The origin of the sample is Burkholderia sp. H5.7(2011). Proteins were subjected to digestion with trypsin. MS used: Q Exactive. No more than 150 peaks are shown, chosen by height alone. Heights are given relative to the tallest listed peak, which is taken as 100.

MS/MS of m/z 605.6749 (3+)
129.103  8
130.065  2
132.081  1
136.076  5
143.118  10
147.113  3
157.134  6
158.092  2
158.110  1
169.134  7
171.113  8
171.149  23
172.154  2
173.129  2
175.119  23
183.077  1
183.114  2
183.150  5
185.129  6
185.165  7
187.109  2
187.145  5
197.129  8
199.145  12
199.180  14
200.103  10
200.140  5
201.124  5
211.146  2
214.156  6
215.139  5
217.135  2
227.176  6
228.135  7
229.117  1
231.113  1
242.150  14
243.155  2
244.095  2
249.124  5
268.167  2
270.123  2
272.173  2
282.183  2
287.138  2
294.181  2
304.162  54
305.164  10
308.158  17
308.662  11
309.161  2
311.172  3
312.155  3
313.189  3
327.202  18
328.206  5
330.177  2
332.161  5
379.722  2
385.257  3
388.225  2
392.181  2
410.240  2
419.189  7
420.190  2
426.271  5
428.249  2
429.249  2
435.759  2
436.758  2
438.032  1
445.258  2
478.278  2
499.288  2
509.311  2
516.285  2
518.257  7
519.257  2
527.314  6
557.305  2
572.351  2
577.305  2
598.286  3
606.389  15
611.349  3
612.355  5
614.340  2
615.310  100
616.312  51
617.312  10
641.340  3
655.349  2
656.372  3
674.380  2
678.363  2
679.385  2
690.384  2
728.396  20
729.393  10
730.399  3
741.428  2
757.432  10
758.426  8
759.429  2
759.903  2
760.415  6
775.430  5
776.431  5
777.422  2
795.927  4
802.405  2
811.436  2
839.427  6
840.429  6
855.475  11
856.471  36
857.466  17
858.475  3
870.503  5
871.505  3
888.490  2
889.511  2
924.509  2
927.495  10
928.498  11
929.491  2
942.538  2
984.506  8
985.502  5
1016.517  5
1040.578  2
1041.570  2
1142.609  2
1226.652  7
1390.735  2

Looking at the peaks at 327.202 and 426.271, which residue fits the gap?
The step is 99.069; valine (V) has residue mass 99.068 and matches it.

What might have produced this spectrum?
VVQVTFTLAQLPVDER
Match probability: 0.99

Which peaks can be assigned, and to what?
157.134 -> LA-CO internal; 158.092 -> y1-NH3; 169.134 -> PV-CO internal; 171.149 -> a2; 172.154 -> a2 M+1; 173.129 -> VT-CO internal; 175.119 -> y1; 183.114 -> VT-H2O internal; 183.150 -> LP-CO internal; 185.129 -> LA internal; 187.145 -> TL-CO internal; 197.129 -> PV internal; 199.145 -> b2; 200.103 -> AQ internal; 200.140 -> VQ-CO internal; 201.124 -> VT internal; 211.146 -> LP internal; 214.156 -> QL-CO internal; 215.139 -> TL internal; 228.135 -> VQ internal; 231.113 -> TF-H2O internal; 242.150 -> QL internal; 243.155 -> QL internal M+1; 249.124 -> TF internal; 287.138 -> y2-NH3; 304.162 -> y2; 305.164 -> y2 M+1; 308.158 -> y5 2+; 308.662 -> y5 2+ M+1; 309.161 -> y5 2+ M+2; 312.155 -> PVD internal; 313.189 -> LAQ internal; 327.202 -> b3; 328.206 -> b3 M+1; 410.240 -> AQLP internal; 419.189 -> y3; 420.190 -> y3 M+1; 426.271 -> b4; 428.249 -> VQVT internal; 509.311 -> b5-H2O; 518.257 -> y4; 519.257 -> y4 M+1; 527.314 -> b5; 598.286 -> y5-NH3; 615.310 -> y5; 616.312 -> y5 M+1; 617.312 -> y5 M+2; 656.372 -> b6-H2O; 674.380 -> b6; 728.396 -> y6; 757.432 -> b7-H2O; 775.430 -> b7; 776.431 -> b7 M+1; 839.427 -> y7-NH3; 840.429 -> y7-NH3 M+1; 870.503 -> b8-H2O; 871.505 -> b8-H2O M+1; 927.495 -> y8; 928.498 -> y8 M+1; 942.538 -> b9-NH3; 1040.578 -> y9

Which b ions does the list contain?
b2, b3, b4, b5, b6 and b7.

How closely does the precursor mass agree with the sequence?
The deviation from the calculated m/z of 605.6719 is +5.0 ppm.

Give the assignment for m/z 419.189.
Peak at m/z 419.189, assigned y3: the last 3 residues (DER), charge 1+.